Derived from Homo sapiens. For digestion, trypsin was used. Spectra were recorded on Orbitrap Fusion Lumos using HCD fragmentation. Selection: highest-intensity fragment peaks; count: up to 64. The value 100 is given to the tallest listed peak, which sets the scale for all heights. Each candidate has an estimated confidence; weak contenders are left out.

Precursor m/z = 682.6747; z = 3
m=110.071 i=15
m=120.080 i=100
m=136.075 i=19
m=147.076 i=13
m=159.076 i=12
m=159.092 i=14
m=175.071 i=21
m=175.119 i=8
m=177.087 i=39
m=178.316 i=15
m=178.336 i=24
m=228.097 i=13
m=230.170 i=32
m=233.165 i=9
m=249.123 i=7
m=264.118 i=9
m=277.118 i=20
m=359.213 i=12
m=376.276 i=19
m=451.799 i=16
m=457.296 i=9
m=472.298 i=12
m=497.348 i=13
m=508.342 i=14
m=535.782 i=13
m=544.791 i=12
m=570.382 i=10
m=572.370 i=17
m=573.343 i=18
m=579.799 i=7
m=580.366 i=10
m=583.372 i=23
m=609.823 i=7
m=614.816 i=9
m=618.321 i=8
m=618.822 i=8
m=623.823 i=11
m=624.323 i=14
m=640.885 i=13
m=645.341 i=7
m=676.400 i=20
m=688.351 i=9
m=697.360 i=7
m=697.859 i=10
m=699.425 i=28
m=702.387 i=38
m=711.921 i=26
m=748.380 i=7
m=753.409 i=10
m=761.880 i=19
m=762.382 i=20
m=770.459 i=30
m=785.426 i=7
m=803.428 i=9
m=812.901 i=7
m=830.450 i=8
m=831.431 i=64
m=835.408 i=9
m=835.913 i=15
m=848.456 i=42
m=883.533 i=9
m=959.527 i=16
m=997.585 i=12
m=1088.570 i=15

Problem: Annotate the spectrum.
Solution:
177.087	y2
264.118	y3
959.527	b6
1088.570	b7
544.791	b7++
623.823	b9++
697.360	b10++
761.880	b11++
835.408	b12++
159.076	y2-H2O
535.782	b7-H2O++
579.799	b8-NH3++
614.816	b9-H2O++
688.351	b10-H2O++
120.080	imm(F)
230.170	tag ion
624.323	b9++ isotope
697.859	b10++ isotope
762.382	b11++ isotope
835.913	b12++ isotope

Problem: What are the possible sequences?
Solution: ELTEEK(tmt)ESAFEFLSSA
Probability correct: 99%

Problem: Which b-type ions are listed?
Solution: b6, b7, b9, b10, b11 and b12.